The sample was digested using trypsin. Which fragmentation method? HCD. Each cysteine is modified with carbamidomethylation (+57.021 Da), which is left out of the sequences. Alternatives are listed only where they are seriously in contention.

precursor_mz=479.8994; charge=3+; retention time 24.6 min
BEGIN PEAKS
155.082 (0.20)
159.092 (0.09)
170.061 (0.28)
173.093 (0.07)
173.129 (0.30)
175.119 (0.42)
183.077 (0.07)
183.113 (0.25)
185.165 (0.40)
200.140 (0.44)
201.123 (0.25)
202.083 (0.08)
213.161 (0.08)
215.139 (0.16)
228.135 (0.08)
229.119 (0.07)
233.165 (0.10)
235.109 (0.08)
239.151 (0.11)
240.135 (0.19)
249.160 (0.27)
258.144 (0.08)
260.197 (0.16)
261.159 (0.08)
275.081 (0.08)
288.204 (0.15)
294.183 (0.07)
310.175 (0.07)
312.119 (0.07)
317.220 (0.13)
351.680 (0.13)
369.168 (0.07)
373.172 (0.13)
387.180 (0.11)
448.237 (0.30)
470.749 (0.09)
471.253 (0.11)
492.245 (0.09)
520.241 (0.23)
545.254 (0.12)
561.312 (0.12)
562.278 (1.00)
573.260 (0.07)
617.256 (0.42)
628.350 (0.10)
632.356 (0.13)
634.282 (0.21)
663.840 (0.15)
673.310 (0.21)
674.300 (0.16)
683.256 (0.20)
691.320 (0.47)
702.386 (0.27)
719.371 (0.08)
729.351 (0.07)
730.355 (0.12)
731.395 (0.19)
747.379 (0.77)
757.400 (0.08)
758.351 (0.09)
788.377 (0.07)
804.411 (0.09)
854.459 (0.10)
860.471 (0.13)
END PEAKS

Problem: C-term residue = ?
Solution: Arginine [R].

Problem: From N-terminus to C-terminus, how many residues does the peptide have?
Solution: Length: 11 residues.

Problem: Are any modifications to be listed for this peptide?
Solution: Modifications to report: none.

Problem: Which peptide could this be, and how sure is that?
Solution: KEDFNLENCIR
Probability correct: 99%

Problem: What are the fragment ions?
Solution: y1+ (175.119) | y2+ (288.204) | y3+ (448.237) | y4+ (562.278) | y5+ (691.320) | y6+ (804.411) | b2+ (258.144) | b3+ (373.172) | b4+ (520.241) | b5+ (634.282) | y4-NH3+ (545.254) | y5-H2O+ (673.310) | y5-NH3+ (674.300) | b2-H2O+ (240.135) | b5-NH3+ (617.256) | b6-H2O+ (729.351) | a4+ (492.245) | int. NL-CO (200.140) | int. NL (228.135) | int. NC (275.081)

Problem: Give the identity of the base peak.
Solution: Peak at m/z 562.278, assigned y4+: the last 4 residues (NCIR), charge 1+.

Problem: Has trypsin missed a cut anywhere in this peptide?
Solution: 1; cleavage was missed after K1.